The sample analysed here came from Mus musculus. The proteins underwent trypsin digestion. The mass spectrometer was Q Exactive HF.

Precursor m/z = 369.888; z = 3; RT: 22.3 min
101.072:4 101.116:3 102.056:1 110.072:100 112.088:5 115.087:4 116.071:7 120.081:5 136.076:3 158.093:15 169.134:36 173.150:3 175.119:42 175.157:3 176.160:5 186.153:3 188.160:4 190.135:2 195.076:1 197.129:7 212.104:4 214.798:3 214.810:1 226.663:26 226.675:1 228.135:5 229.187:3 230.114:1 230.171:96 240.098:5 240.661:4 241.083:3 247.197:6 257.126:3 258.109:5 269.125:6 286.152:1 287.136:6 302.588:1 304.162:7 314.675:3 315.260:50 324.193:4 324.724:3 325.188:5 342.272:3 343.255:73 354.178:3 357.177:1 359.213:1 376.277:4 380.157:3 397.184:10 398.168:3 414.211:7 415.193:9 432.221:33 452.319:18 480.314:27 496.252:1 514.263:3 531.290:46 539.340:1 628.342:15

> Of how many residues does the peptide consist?
Peptide length = 7 residues.

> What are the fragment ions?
{"y1": 175.119, "y2": 304.162, "y3": 432.221, "y4": 531.290, "y5": 628.342, "y5^2+": 314.675, "b1": 343.255, "b2": 480.314, "b2^2+": 240.661, "y1-NH3": 158.093, "y2-H2O": 286.152, "y2-NH3": 287.136, "y3-H2O": 414.211, "y3-NH3": 415.193, "y4-NH3": 514.263, "a1": 315.260, "a2": 452.319, "int. PV-CO": 169.134, "int. PV": 197.129, "int. VQ": 228.135, "int. QE-CO": 230.114, "int. QE-H2O": 240.098, "int. QE": 258.109, "int. PVQ": 325.188, "int. VQE": 357.177, "immonium Q": 101.072, "immonium E": 102.056, "immonium H": 110.072, "immonium R-NH3": 112.088, "cleaved tag": 230.171}

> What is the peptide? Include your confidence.
(+229.16)-LHPVQER
Chance of being right: 98%

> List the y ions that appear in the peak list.
y1, y2, y3, y4 and y5.

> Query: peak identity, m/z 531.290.
The ion observed at m/z 531.290 is y4. It represents the last 4 residues (VQER), charge 1+.

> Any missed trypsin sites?
No, none.

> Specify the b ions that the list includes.
b1 and b2.